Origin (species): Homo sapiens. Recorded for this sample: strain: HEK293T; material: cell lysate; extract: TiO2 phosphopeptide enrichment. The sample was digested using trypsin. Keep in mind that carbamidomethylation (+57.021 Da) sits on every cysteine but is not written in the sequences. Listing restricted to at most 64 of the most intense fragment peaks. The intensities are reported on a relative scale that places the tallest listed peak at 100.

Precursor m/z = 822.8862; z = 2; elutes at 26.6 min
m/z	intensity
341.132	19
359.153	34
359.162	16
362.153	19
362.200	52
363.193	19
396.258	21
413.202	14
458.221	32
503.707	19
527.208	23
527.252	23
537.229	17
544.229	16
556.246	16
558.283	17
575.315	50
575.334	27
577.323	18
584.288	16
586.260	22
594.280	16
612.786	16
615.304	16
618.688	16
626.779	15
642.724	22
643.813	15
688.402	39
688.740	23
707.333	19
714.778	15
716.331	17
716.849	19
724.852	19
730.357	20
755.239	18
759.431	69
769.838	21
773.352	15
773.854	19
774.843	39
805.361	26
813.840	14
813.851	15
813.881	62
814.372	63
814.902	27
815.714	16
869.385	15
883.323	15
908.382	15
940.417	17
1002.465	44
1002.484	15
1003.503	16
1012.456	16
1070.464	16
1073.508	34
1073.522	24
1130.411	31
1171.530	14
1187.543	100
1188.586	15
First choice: VDGSVNAY(ph)AINVSQK
Assignment confidence: secure
Alternatives: nothing close
Calculated mass: 1643.7556 Da | Backbone bonds with an ion: 9 of 14 | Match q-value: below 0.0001 | Protein: U4/U6.U5 small nuclear ribonucleoprotein 27 kDa protein (SNRNP27, Q8WVK2) | Organism: Homo sapiens | Residues whose order the peaks leave open: D2-S4, N11-V12, S13-K15
Assigned peaks: 359.15 b4; 362.20 y3; 458.22 b5; 558.28 y5-17; 575.32 y5; 594.28 y10^2; 643.81 y11^2; 688.40 y6; 707.33 y13-17^2; 759.43 y7; 773.35 y14^2; 773.85 y14^2 M+1; 813.88 precursor-18^2; 814.37 precursor-17^2; 1002.47 y8; 1070.46 b10; 1073.51 y9; 1187.54 y10